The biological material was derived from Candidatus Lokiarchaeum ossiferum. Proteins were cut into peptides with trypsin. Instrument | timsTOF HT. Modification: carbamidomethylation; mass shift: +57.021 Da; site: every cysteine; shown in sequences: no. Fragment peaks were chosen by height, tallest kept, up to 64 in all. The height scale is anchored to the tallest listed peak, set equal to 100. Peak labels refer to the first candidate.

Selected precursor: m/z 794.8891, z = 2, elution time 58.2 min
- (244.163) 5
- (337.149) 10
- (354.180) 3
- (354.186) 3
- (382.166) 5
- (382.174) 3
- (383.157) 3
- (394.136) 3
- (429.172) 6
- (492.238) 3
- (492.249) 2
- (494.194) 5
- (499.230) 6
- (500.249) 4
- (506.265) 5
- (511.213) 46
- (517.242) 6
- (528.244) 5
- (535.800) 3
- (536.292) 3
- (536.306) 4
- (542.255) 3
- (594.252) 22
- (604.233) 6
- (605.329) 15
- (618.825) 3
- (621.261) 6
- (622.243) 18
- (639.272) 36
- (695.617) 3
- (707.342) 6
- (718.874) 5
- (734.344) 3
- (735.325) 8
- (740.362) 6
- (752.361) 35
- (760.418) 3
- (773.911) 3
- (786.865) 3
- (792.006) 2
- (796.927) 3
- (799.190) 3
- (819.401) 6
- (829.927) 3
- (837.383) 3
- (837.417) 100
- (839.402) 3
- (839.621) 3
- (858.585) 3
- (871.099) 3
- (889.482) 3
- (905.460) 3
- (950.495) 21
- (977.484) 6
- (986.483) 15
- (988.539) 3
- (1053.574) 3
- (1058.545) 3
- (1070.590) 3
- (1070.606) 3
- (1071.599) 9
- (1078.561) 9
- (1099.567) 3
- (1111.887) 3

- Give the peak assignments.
  y2 = 244.163 | a4 = 354.180 | b4 = 382.174 | int(GNEQ) = 429.172 | b5-NH3 = 494.194 | y4 = 506.265 | b5 = 511.213 | b6-H2O = 621.261 | b6-NH3 = 622.243 | b6 = 639.272 | b7-H2O = 734.344 | b7-NH3 = 735.325 | y6 = 740.362 | b7 = 752.361 | y7-H2O = 819.401 | y7 = 837.417 | y8 = 950.495 | y9 = 1078.561

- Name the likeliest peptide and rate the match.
  #1 (-17.03)-QVGNEQLPSFFDPK [secure]

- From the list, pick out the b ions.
  b4, b5, b6 and b7.

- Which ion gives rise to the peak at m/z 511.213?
  You are looking at b5 at m/z 511.213, which corresponds to the first 5 residues (QVGNE), charge 1+.